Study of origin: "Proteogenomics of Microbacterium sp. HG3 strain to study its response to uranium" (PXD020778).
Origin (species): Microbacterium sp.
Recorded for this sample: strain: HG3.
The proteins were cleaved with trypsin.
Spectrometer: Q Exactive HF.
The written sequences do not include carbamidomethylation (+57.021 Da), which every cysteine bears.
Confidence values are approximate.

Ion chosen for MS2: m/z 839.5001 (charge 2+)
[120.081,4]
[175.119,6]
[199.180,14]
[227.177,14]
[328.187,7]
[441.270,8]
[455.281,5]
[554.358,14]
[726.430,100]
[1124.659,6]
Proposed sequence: LILDVLLGDPPLFPR
Certainty: 90%
Formula: C81H132N18O20 | Error: -0.5 ppm | Share of listed intensity explained: 100% | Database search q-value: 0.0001 | Neutral mass: 1676.986 Da
Annotation:
| m/z | ion |
|---|---|
| 120.081 | imm(F) |
| 175.119 | y1 |
| 199.180 | a2 |
| 227.177 | b2 |
| 328.187 | int(LDV) |
| 441.270 | int(ILDV) |
| 455.281 | b4 |
| 554.358 | b5 |
| 726.430 | y6 |
| 1124.659 | y10 |